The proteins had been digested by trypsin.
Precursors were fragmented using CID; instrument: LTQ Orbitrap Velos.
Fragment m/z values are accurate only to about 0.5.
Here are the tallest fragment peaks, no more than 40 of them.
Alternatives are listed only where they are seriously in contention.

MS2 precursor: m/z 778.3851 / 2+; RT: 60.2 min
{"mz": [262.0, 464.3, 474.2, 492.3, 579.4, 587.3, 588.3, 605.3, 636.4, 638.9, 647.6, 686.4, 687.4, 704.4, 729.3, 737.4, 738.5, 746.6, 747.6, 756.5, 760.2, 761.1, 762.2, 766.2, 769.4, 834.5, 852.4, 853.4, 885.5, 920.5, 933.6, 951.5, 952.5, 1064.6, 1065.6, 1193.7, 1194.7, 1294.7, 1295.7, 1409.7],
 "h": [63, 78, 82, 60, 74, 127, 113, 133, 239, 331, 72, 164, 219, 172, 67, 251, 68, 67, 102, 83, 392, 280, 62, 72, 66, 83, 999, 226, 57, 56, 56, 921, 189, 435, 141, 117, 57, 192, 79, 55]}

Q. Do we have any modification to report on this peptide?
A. Nope.

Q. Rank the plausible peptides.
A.
1) FNTELVDTGDAFVK, 99%

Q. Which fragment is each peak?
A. b(2) 262.0, b(4)-H2O 474.2, b(4) 492.3, y(5) 579.4, b(5)-H2O 587.3, b(5) 605.3, y(6) 636.4, y(12)-H2O++ 638.9, b(6)-H2O 686.4, b(6)-NH3 687.4, b(6) 704.4, y(7) 737.4, y(7) M+1 738.5, p-H2O++ 769.4, y(8)-H2O 834.5, y(8) 852.4, y(8) M+1 853.4, b(8) 920.5, y(9)-H2O 933.6, y(9) 951.5, y(9) M+1 952.5, y(10) 1064.6, y(10) M+1 1065.6, y(11) 1193.7, y(11) M+1 1194.7, y(12) 1294.7, y(12) M+1 1295.7, b(13) 1409.7

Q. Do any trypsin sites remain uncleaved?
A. None present.

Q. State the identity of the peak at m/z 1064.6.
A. m/z 1064.6 is due to y(10), that is, the last 10 residues (LVDTGDAFVK), charge 1+.

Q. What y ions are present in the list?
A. y5, y6, y7, y8, y9, y10, y11 and y12.

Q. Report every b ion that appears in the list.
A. b2, b4, b5, b6, b8 and b13.